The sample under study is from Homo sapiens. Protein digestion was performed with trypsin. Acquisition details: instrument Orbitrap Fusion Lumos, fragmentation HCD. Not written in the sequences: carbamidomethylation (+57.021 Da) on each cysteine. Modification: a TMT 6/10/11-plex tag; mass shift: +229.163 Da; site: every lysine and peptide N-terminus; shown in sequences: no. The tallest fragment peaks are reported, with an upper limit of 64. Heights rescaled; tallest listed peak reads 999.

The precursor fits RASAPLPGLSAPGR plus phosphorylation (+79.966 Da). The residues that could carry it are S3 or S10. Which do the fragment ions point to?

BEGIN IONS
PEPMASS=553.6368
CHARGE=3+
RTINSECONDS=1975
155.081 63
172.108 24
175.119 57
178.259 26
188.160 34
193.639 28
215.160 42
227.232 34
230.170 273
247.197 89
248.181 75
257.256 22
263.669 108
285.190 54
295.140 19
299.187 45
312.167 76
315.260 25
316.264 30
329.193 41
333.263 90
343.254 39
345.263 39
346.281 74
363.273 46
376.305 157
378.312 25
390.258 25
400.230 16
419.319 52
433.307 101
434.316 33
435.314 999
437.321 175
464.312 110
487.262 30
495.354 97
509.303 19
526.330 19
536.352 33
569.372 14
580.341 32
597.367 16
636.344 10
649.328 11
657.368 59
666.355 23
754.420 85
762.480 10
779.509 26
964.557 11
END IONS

Checked against y5 at 487.262, y7 at 657.368 and y8 at 754.420: S3 fits, no fit for S10. Modification site S3, peptide RAS(+79.97)APLPGLSAPGR.

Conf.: 99%
Assigned peaks: 230.170 whole tag; 263.669 b3-H3PO4²⁺; 754.420 y8; 312.167 y3-NH3; 657.368 y7; 175.119 y1; 299.187 b4-H3PO4²⁺; 329.193 y3; 487.262 y5; 193.639 b1²⁺; 526.330 b3-H3PO4; 597.367 b4-H3PO4; 400.230 y4; 964.557 y10